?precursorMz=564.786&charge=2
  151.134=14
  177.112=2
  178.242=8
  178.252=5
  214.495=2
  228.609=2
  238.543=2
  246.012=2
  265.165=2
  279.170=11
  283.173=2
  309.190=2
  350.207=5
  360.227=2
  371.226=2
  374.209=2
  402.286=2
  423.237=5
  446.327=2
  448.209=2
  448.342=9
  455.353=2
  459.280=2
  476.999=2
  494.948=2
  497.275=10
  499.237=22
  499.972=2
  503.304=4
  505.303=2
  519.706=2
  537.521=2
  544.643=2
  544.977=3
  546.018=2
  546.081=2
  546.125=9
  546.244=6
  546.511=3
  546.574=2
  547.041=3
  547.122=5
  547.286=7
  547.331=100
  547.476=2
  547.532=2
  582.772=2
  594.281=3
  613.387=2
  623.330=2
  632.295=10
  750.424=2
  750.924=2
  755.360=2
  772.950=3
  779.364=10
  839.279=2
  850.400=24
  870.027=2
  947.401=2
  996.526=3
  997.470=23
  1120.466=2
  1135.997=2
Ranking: {"LLM[Oxidation]EEFAFL": "firm, 99%"}
Molecular formula: C54H81N9O15S
Calculated monoisotopic mass: 1127.5573 Da
Bonds covered: 5 of 8
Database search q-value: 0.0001
Protein: Biliverdin reductase A (BLVRA, P53004)
Residues whose order the peaks leave open: L1-M3
Ion assignments: y2 279.170, y3 350.207, b3 374.209, y4 497.275, b5 632.295, y6 755.360, b6 779.364, b7 850.400, b8 997.470

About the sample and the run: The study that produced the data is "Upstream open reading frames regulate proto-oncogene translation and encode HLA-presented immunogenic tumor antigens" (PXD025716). Biological source: Homo sapiens. The sample: material: CD34-enriched hematopoietic progenitor cells from mobilized blood; clinical group: benign (no hematological malignancy); extract: HLA class I peptides (W6/32 immunoaffinity); method: nano-LC-MS/MS, Orbitrap Fusion Lumos, CID, positive. These are peptides measured without any protease digest. Fragmentation = CID.